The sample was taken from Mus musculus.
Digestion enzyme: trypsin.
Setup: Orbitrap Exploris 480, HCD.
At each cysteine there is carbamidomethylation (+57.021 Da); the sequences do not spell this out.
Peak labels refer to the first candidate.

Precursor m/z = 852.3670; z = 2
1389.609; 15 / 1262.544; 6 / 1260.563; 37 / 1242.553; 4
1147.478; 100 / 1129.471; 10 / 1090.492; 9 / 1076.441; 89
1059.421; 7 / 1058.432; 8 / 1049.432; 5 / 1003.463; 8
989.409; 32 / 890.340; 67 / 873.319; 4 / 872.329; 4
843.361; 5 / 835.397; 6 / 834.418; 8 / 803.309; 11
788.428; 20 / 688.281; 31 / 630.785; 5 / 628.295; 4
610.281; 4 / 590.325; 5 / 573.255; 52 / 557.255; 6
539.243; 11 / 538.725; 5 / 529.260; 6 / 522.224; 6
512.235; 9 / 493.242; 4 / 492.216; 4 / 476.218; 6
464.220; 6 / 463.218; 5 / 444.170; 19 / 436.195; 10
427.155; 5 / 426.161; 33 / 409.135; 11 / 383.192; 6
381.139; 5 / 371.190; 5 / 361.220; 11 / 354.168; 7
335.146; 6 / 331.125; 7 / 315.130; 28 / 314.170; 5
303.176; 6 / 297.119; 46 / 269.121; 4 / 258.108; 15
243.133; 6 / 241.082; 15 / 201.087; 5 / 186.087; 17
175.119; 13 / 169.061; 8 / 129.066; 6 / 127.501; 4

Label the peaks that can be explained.
m/z 175.119: y1 +R
m/z 335.146: y2 +C
m/z 436.195: y3 +T
m/z 573.255: y4 +H
m/z 688.281: y5 +D
m/z 803.309: y6 +D
m/z 890.340: y7 +S
m/z 989.409: y8 +V
m/z 1076.441: y9 +S
m/z 538.725: y9^2+
m/z 1147.478: y10 +A
m/z 1260.563: y11 +L
m/z 630.785: y11^2+
m/z 1389.609: y12 +E
m/z 315.130: b3 +EGQ
m/z 444.170: b4 +E
m/z 557.255: b5 +L
m/z 628.295: b6 +A
m/z 872.329: y7-H2O
m/z 873.319: y7-NH3
m/z 1058.432: y9-H2O
m/z 1059.421: y9-NH3
m/z 1129.471: y10-H2O
m/z 1242.553: y11-H2O
m/z 169.061: b2-H2O
m/z 297.119: b3-H2O
m/z 426.161: b4-H2O
m/z 539.243: b5-H2O
m/z 610.281: b6-H2O
m/z 529.260: a5
m/z 843.361: p-H2O^2+
m/z 186.087: internal-GQ
m/z 243.133: internal-EL
m/z 258.108: internal-QE
m/z 314.170: internal-ELA
m/z 371.190: internal-QEL

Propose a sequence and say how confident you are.
EGQELASVSDDHTCR
Confidence: firm
Other contenders: none in contention

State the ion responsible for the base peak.
That's y10 at m/z 1147.478, in other words the last 10 residues (ASVSDDHTCR), charge 1+.

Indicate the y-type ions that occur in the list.
y1, y2, y3, y4, y5, y6, y7, y8, y9, y10, y11 and y12.

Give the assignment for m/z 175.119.
m/z: 175.119 | Ion: y1 | Description: the last residue (R), charge 1+

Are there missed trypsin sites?
No, none.